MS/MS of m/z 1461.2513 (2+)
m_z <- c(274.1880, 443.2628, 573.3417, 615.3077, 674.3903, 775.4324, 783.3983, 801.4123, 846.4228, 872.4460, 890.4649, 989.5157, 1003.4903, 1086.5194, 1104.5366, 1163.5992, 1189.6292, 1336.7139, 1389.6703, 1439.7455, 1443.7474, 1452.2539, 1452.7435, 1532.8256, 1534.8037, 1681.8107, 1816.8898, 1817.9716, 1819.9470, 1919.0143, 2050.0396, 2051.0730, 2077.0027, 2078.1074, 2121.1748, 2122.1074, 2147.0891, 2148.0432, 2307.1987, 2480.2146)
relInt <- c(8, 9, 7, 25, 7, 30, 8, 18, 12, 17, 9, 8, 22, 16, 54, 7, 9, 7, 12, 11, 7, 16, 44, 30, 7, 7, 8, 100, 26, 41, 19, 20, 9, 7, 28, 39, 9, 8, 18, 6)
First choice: TKNVGDSVAMTPSTPVFSIVDTTGLEVR
Estimated probability: 99%
Molecular formula: C126H209N33O44S | Calculated monoisotopic mass: 2920.4852 Da | Bond coverage: 13 of 27 | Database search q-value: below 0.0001 | Source protein: Efflux transporter, RND family, MFP subunit (MXAN_2968, Q1D846) | Taxon: Myxococcus xanthus | Measured neutral mass: 2920.488 Da | Residues the ladder does not order: T1-V4, G5-D6, S7-V8, P12-T14, P15-V16, F17-V20, G24-E26, V27-R28
Interpreted peaks: {"274.1880": "y2", "443.2628": "b4", "573.3417": "y5", "615.3077": "b6", "674.3903": "y6", "775.4324": "y7", "783.3983": "b8-H2O", "801.4123": "b8", "872.4460": "b9", "890.4649": "y8", "1003.4903": "b10", "1086.5194": "b11-H2O", "1104.5366": "b11", "1336.7139": "y12", "1389.6703": "b14", "1452.2539": "precursor-H2O 2+", "1452.7435": "precursor-NH3 2+", "1532.8256": "y14", "1817.9716": "y17", "1919.0143": "y18", "2050.0396": "y19", "2147.0891": "b21", "2307.1987": "y22"}

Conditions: The sample comes from Myxococcus xanthus DK 1622. Recorded for this sample: strain: DK1622 background; material: cells. Proteolysis was carried out with trypsin. The mass spectrometer used was Orbitrap Exploris 480, with HCD as the fragmentation method.